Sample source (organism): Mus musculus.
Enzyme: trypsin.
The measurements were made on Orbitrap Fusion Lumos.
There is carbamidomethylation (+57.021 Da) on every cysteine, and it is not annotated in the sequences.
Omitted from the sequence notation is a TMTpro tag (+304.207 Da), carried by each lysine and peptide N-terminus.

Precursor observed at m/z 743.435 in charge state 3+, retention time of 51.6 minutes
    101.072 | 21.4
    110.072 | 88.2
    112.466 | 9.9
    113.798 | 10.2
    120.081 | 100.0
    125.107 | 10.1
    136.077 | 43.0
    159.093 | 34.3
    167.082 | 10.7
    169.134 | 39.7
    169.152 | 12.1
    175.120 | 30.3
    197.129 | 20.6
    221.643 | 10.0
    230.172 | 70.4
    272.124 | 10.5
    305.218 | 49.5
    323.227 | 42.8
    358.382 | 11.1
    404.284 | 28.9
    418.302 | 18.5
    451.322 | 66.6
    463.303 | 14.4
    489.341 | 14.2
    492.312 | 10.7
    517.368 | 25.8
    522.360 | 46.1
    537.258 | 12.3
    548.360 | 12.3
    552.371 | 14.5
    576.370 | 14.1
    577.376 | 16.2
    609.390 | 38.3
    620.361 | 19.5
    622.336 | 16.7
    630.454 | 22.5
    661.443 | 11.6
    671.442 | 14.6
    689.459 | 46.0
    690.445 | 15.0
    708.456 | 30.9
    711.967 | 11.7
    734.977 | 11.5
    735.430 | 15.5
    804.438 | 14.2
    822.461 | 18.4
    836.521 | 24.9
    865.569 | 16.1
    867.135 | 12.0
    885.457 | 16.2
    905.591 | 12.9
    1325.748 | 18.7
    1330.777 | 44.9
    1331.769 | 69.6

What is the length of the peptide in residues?
Residues: 17.

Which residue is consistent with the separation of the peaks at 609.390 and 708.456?
With a residue mass of 99.068, valine (V) matches the gap of 99.066.

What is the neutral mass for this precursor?
2227.283 Da, from (m/z − 1.00728) × 3.

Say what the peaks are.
{"120.081": "imm(F)", "305.218": "tag ion", "418.302": "b1", "451.322": "y1", "489.341": "b2", "522.360": "y2", "576.370": "b3", "609.390": "y3", "671.442": "b4-H2O", "689.459": "b4", "690.445": "y4-H2O", "708.456": "y4", "836.521": "b5"}

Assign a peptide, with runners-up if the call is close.
LASIFSGTGADPVVSAK (high)

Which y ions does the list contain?
y1, y2, y3 and y4.

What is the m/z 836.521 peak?
The peak at m/z 836.521 belongs to b5, i.e. the first 5 residues (LASIF), charge 1+.

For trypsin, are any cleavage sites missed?
Zero missed sites.